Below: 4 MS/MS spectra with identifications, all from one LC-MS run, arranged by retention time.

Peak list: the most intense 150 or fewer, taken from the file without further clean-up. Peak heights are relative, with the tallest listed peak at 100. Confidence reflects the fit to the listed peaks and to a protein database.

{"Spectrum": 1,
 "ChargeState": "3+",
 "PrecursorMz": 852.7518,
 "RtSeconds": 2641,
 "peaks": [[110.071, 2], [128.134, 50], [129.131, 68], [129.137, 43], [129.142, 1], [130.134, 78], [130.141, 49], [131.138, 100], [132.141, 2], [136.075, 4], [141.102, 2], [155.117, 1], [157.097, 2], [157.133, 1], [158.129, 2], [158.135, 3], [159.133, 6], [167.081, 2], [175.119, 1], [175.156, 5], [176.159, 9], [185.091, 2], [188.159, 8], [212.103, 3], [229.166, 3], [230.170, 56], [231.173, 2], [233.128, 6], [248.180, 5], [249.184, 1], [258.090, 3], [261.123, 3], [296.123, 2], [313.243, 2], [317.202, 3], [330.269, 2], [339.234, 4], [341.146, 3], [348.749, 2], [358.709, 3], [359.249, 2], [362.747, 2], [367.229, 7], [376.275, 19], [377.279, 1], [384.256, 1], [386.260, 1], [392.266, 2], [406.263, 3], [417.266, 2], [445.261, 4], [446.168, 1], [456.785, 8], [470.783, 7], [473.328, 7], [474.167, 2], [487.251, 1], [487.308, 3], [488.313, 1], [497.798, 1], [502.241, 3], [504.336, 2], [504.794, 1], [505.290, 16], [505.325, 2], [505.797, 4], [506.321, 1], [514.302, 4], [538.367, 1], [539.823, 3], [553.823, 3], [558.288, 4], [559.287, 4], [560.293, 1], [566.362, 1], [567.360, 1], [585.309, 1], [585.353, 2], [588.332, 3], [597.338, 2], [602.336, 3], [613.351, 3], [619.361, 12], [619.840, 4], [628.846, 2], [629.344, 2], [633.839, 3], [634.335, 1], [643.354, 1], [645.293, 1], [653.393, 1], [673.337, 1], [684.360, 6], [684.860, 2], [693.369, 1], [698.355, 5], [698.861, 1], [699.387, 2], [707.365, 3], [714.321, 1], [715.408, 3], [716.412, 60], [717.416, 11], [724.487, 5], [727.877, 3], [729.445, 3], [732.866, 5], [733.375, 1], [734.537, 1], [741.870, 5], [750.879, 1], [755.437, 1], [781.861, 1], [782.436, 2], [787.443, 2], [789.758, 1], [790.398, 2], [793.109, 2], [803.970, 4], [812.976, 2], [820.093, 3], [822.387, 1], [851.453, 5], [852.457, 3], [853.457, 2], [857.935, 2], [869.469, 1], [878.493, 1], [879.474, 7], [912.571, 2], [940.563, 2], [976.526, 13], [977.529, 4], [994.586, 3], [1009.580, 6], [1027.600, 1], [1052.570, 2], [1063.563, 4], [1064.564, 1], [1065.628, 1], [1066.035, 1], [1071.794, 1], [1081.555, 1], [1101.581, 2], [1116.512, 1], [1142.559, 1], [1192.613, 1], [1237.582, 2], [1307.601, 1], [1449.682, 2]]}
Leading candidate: [TMT6plex]-HK[TMT6plex]SES[Phospho]PC[Carbamidomethyl]ESPYPNEK[TMT6plex] [almost certain, 99%]
PTMs: a TMT 6/10/11-plex tag on the N-terminus, a TMT 6/10/11-plex tag on K2, phosphorylation on S5, carbamidomethylation on C7 and a TMT 6/10/11-plex tag on K15; Elemental formula: C99[13C]12H174N24[15N]3O37PS; Theoretical neutral mass: 2555.2336 Da; Explained intensity: 76%; Backbone bonds with an ion: 13 of 14; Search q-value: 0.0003
Interpreted peaks:
| m/z | ion |
|---|---|
| 110.071 | imm(H) |
| 128.134 | tag reporter |
| 129.131 | tag reporter |
| 129.137 | tag reporter |
| 129.142 | tag reporter |
| 130.134 | tag reporter |
| 130.141 | tag reporter |
| 131.138 | tag reporter |
| 132.141 | tag reporter iso1 |
| 136.075 | imm(Y) |
| 157.097 | internal-SP-CO |
| 167.081 | internal-SP-H2O |
| 185.091 | internal-SP |
| 212.103 | internal-PN |
| 230.170 | tag ion |
| 231.173 | tag ion iso1 |
| 233.128 | internal-PY-CO |
| 258.090 | internal-PC[Carbamidomethyl] |
| 261.123 | internal-PY |
| 339.234 | a1+ |
| 341.146 | internal-PNE |
| 358.709 | y4++ |
| 359.249 | y1-NH3+ |
| 362.747 | b2++ |
| 367.229 | b1+ |
| 376.275 | y1+ |
| 377.279 | y1+ iso1 |
| 406.263 | b3++ |
| 470.783 | b4++ |
| 474.167 | internal-PC[Carbamidomethyl]ES |
| 487.308 | y2-H2O+ |
| 488.313 | y2-H2O+ iso1 |
| 505.290 | b5-H3PO4++ |
| 505.325 | y2+ |
| 553.823 | b6-H3PO4++ |
| 602.336 | y3-NH3+ |
| 619.361 | y3+ |
| 633.839 | b7-H3PO4++ |
| 634.335 | b7-H3PO4++ iso1 |
| 698.355 | b8-H3PO4++ |
| 698.861 | b8-H3PO4++ iso1 |
| 699.387 | y4-NH3+ |
| 716.412 | y4+ |
| 717.416 | y4+ iso1 |
| 724.487 | b2+ |
| 741.870 | b9-H3PO4++ |
| 781.861 | b9-H2O++ |
| 790.398 | b10-H3PO4++ |
| 820.093 | parent-H3PO4+++ |
| 879.474 | y5+ |
| 912.571 | a4+ |
| 940.563 | b4+ |
| 976.526 | y6+ |
| 977.529 | y6+ iso1 |
| 1009.580 | b5-H3PO4+ |
| 1063.563 | y7+ |
| 1064.564 | y7+ iso1 |
| 1192.613 | y8+ |
| 1449.682 | y10+ |

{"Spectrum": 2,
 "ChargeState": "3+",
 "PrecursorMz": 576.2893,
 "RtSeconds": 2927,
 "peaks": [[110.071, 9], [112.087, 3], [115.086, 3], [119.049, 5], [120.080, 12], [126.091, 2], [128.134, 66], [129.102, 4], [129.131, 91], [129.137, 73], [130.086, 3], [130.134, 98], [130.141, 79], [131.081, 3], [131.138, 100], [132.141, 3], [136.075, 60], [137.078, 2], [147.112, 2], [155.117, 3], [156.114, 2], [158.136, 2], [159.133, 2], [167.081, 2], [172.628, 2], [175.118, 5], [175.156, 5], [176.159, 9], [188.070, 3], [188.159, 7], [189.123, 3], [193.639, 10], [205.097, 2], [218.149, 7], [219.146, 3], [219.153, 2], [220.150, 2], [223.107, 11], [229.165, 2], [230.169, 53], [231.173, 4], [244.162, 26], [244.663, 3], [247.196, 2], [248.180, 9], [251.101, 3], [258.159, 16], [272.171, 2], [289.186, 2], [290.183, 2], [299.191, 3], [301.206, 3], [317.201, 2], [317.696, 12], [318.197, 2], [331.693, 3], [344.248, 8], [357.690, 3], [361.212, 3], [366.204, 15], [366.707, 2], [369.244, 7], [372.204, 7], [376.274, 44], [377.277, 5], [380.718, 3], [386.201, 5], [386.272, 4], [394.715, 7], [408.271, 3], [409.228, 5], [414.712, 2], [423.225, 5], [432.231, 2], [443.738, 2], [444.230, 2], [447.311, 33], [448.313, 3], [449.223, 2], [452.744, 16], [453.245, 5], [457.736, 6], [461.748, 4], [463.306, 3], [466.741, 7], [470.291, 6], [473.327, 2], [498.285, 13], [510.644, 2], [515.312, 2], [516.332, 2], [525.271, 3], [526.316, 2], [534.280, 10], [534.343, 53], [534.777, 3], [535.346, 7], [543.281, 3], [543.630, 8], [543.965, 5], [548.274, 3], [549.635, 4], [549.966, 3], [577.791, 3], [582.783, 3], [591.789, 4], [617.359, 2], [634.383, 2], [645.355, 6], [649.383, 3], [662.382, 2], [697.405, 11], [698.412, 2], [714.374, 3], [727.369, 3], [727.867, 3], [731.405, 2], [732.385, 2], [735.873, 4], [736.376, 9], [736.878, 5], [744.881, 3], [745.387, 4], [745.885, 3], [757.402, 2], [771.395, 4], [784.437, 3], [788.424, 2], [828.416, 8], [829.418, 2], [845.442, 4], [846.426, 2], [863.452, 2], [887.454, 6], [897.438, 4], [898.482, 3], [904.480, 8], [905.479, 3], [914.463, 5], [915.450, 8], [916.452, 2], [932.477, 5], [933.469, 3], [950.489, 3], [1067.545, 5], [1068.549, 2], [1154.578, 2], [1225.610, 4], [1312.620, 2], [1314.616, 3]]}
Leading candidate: [TMT6plex]-REFS[Phospho]GGSYSAK[TMT6plex] [almost certain, 99%]
PTMs: a TMT 6/10/11-plex tag on the N-terminus, phosphorylation on S4 and a TMT 6/10/11-plex tag on K11; Elemental formula: C67[13C]8H118N17[15N]2O25P; Theoretical neutral mass: 1725.8493 Da; Explained intensity: 69%; Backbone bonds with an ion: 9 of 10
Interpreted peaks:
| m/z | ion |
|---|---|
| 112.087 | imm(R-NH3) |
| 120.080 | imm(F) |
| 128.134 | tag reporter |
| 129.131 | tag reporter |
| 129.137 | tag reporter |
| 130.134 | tag reporter |
| 130.141 | tag reporter |
| 131.138 | tag reporter |
| 132.141 | tag reporter iso1 |
| 136.075 | imm(Y) |
| 137.078 | imm(Y) iso1 |
| 193.639 | b1++ |
| 223.107 | internal-SY-CO |
| 230.169 | tag ion |
| 231.173 | tag ion iso1 |
| 251.101 | internal-SY |
| 258.159 | b2++ |
| 331.693 | b3++ |
| 366.204 | b4-H3PO4++ |
| 366.707 | b4-H3PO4++ iso1 |
| 376.274 | y1+ |
| 377.277 | y1+ iso1 |
| 386.272 | b1+ |
| 394.715 | b5-H3PO4++ |
| 423.225 | b6-H3PO4++ |
| 447.311 | y2+ |
| 448.313 | y2+ iso1 |
| 466.741 | b7-H3PO4++ |
| 498.285 | b2-NH3+ |
| 515.312 | b2+ |
| 516.332 | y3-H2O+ |
| 534.343 | y3+ |
| 535.346 | y3+ iso1 |
| 543.630 | parent-H3PO4+++ |
| 543.965 | parent-H3PO4+++ iso1 |
| 548.274 | b8-H3PO4++ |
| 591.789 | b9-H3PO4++ |
| 634.383 | a3+ |
| 645.355 | b3-NH3+ |
| 662.382 | b3+ |
| 697.405 | y4+ |
| 698.412 | y4+ iso1 |
| 731.405 | b4-H3PO4+ |
| 784.437 | y5+ |
| 788.424 | b5-H3PO4+ |
| 845.442 | b6-H3PO4+ |
| 898.482 | y7+ |
| 932.477 | b7-H3PO4+ |

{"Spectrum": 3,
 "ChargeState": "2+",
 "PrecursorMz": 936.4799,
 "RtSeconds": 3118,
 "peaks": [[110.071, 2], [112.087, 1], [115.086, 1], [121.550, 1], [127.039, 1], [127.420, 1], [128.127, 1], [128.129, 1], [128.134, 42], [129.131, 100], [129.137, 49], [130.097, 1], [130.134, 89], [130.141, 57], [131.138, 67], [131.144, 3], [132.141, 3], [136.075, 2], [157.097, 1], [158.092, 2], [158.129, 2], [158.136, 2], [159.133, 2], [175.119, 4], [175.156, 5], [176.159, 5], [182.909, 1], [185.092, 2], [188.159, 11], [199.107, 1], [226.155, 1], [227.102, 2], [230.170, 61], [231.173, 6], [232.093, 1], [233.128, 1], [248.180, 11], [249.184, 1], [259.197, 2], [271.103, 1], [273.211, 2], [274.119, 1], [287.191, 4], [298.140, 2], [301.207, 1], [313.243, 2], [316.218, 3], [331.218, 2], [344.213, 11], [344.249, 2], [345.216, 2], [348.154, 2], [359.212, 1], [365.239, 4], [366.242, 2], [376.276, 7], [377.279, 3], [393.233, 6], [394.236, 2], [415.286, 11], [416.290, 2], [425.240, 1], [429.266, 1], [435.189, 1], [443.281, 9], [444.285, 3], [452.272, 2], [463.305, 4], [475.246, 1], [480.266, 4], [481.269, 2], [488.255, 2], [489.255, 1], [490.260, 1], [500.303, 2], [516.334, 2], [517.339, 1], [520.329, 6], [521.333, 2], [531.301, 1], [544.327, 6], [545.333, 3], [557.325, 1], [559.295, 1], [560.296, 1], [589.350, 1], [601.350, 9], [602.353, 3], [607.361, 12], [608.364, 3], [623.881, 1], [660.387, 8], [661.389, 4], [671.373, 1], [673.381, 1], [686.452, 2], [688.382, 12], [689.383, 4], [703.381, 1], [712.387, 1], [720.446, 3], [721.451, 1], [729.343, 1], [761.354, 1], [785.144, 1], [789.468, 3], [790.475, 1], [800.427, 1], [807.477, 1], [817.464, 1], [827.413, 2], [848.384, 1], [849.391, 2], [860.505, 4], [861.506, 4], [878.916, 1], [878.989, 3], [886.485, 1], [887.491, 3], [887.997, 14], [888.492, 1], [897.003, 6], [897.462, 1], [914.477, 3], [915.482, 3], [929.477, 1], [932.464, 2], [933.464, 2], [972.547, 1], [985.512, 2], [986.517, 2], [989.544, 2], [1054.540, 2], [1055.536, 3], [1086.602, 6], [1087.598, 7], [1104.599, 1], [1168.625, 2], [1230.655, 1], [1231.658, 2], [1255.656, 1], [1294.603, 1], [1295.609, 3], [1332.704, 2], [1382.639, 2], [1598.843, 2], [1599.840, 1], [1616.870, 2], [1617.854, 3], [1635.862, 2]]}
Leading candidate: [TMT6plex]-GGVTGSPEAS[Phospho]ISGSK[TMT6plex] [almost certain, 99%]
PTMs: a TMT 6/10/11-plex tag on the N-terminus, phosphorylation on S10 and a TMT 6/10/11-plex tag on K15; Elemental formula: C70[13C]8H133N18[15N]2O30P; Theoretical neutral mass: 1870.9443 Da; Explained intensity: 78%; Backbone bonds with an ion: 13 of 14; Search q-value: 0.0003
Interpreted peaks:
| m/z | ion |
|---|---|
| 128.127 | tag reporter |
| 128.129 | tag reporter |
| 128.134 | tag reporter |
| 129.131 | tag reporter |
| 129.137 | tag reporter |
| 130.134 | tag reporter |
| 130.141 | tag reporter |
| 131.138 | tag reporter |
| 131.144 | tag reporter |
| 132.141 | tag reporter iso1 |
| 230.170 | tag ion |
| 231.173 | tag ion iso1 |
| 232.093 | internal-SGS |
| 259.197 | a1+ |
| 287.191 | b1+ |
| 298.140 | internal-PEA |
| 316.218 | a2+ |
| 344.213 | b2+ |
| 345.216 | b2+ iso1 |
| 376.276 | y1+ |
| 377.279 | y1+ iso1 |
| 415.286 | a3+ |
| 416.290 | a3+ iso1 |
| 443.281 | b3+ |
| 444.285 | b3+ iso1 |
| 463.305 | y2+ |
| 516.334 | a4+ |
| 517.339 | a4+ iso1 |
| 520.329 | y3+ |
| 521.333 | y3+ iso1 |
| 544.327 | b4+ |
| 545.333 | b4+ iso1 |
| 589.350 | y4-H2O+ |
| 601.350 | b5+ |
| 602.353 | b5+ iso1 |
| 607.361 | y4+ |
| 608.364 | y4+ iso1 |
| 660.387 | a6+ |
| 661.389 | a6+ iso1 |
| 688.382 | b6+ |
| 689.383 | b6+ iso1 |
| 720.446 | y5+ |
| 721.451 | y5+ iso1 |
| 789.468 | y6-H3PO4+ |
| 790.475 | y6-H3PO4+ iso1 |
| 860.505 | y7-H3PO4+ |
| 861.506 | y7-H3PO4+ iso1 |
| 886.485 | a8+ |
| 887.491 | parent-H3PO4++ |
| 914.477 | b8+ |
| 915.482 | b8+ iso1 |
| 985.512 | b9+ |
| 986.517 | b9+ iso1 |
| 989.544 | y8-H3PO4+ |
| 1054.540 | b10-H3PO4+ |
| 1055.536 | b10-H3PO4+ iso1 |
| 1086.602 | y9-H3PO4+ |
| 1087.598 | y9-H3PO4+ iso1 |
| 1230.655 | y11-H3PO4+ |
| 1231.658 | y11-H3PO4+ iso1 |

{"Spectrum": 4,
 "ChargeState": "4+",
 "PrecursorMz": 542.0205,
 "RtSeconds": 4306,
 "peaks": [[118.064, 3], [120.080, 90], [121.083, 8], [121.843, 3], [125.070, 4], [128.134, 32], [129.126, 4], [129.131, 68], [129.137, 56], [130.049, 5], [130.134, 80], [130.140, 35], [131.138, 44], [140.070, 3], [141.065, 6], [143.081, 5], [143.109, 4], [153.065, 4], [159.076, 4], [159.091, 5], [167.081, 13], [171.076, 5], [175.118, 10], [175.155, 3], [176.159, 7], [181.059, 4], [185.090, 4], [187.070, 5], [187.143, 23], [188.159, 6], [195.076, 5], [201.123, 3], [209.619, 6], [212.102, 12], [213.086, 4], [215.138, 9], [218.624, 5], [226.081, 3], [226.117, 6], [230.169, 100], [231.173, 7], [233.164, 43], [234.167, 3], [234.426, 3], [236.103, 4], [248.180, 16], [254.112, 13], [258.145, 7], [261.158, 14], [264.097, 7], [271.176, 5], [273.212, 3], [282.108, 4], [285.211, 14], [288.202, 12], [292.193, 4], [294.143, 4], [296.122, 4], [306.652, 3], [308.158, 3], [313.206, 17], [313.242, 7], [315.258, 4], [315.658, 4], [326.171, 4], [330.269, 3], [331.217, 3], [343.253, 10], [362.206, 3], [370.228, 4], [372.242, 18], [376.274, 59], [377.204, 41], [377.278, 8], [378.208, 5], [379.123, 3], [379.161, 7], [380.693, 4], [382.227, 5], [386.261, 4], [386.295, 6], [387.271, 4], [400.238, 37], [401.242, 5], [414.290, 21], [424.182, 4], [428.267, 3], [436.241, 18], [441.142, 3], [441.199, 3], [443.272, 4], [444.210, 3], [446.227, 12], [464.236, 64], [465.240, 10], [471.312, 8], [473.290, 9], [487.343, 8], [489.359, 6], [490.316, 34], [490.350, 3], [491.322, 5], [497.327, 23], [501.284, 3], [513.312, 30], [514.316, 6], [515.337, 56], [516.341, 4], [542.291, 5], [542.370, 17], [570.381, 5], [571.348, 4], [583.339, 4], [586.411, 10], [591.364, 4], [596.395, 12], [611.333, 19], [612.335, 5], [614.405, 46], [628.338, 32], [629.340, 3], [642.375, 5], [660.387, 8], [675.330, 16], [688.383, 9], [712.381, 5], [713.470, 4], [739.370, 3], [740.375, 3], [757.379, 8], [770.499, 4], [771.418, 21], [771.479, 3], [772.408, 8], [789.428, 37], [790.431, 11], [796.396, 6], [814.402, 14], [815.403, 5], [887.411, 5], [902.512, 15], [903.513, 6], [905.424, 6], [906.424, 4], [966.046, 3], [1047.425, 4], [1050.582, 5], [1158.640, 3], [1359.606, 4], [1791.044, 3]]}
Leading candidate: [TMT6plex]-M[Oxidation]SPNETLFLES[Phospho]TNK[TMT6plex] [highly likely, 95%]
PTMs: a TMT 6/10/11-plex tag on the N-terminus, oxidation on M1, phosphorylation on S11 and a TMT 6/10/11-plex tag on K14; Elemental formula: C85[13C]8H152N19[15N]2O33PS; Theoretical neutral mass: 2164.0529 Da; Explained intensity: 52%; Backbone bonds with an ion: 8 of 13; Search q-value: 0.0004
Interpreted peaks:
| m/z | ion |
|---|---|
| 120.080 | imm(F) |
| 121.083 | imm(F) iso1 |
| 128.134 | tag reporter |
| 129.126 | tag reporter |
| 129.131 | tag reporter |
| 129.137 | tag reporter |
| 130.134 | tag reporter |
| 130.140 | tag reporter |
| 131.138 | tag reporter |
| 230.169 | tag ion |
| 231.173 | tag ion iso1 |
| 362.206 | internal-TLF |
| 376.274 | y1+ |
| 377.204 | b1+ |
| 377.278 | y1+ iso1 |
| 378.208 | b1+ iso1 |
| 400.238 | b2-CH4SO+ |
| 401.242 | b2-CH4SO+ iso1 |
| 436.241 | a2+ |
| 444.210 | y5++ |
| 446.227 | b2-H2O+ |
| 464.236 | b2+ |
| 465.240 | b2+ iso1 |
| 473.290 | y2-NH3+ |
| 490.316 | y2+ |
| 491.322 | y2+ iso1 |
| 591.364 | y3+ |
| 611.333 | b4-CH4SO+ |
| 612.335 | b4-CH4SO+ iso1 |
| 660.387 | y4-H3PO4+ |
| 675.330 | b4+ |
| 740.375 | b5-CH4SO+ |
| 789.428 | y5-H3PO4+ |
| 790.431 | y5-H3PO4+ iso1 |
| 887.411 | y5+ |
| 902.512 | y6-H3PO4+ |
| 903.513 | y6-H3PO4+ iso1 |
| 905.424 | b6+ |
| 906.424 | b6+ iso1 |

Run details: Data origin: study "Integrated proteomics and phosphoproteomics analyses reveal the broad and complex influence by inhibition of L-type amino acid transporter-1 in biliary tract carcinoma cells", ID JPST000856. Source organism: Homo sapiens. Conditions of this sample: strain: KKU-100; material: biliary tract cancer cells; extract: IMAC phosphopeptide enrichment. Proteolysis was carried out with trypsin. Instrument of acquisition: Q Exactive.